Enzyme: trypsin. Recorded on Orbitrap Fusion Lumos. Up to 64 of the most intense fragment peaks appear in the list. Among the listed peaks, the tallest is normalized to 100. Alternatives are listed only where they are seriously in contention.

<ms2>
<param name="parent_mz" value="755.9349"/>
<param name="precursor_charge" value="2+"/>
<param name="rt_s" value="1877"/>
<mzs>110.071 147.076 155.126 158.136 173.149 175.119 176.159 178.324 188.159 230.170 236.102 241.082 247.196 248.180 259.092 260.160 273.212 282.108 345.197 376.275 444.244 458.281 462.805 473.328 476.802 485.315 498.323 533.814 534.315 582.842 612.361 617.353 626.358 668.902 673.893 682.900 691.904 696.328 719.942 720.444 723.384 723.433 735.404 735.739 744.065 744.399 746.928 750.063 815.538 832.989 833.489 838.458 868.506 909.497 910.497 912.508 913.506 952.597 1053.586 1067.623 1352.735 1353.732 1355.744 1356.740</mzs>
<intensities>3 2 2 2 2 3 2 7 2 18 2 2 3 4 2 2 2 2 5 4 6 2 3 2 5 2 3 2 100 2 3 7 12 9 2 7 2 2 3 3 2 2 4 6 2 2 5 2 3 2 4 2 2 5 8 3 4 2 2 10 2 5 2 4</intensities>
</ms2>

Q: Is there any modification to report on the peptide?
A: Yes. Mods: a TMT 6/10/11-plex tag on the N-terminus and a TMT 6/10/11-plex tag on K3.

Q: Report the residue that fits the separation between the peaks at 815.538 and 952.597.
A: Delta = 137.059; match: histidine (H) (residue mass 137.059).

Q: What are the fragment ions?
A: 147.076 y1 +Q, 260.160 y2 +L, 444.244 y4 +PS, 696.328 y6 +HD, 1053.586 y7 +K[TMT6plex], 345.197 b1 +[TMT6plex]-D, 458.281 b2 +I, 815.538 b3 +K[TMT6plex], 952.597 b4 +H, 476.802 b4^2+, 1067.623 b5 +D, 534.315 b5^2+, 582.842 b6^2+ +P, 626.358 b7^2+ +S, 682.900 b8^2+ +L, 617.353 b7-H2O^2+, 673.893 b8-H2O^2+, 746.928 prec-H2O^2+, 723.433 int. IK[TMT6plex]HD, 110.071 imm. H, 230.170 whole tag

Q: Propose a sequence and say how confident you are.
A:
1) [TMT6plex]-DIK[TMT6plex]HDPSLQ, 0.99

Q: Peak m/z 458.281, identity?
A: You are looking at b2 at m/z 458.281, which corresponds to the first 2 residues (DI), charge 1+.

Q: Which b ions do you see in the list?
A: b1, b2, b3, b4, b5, b6, b7 and b8.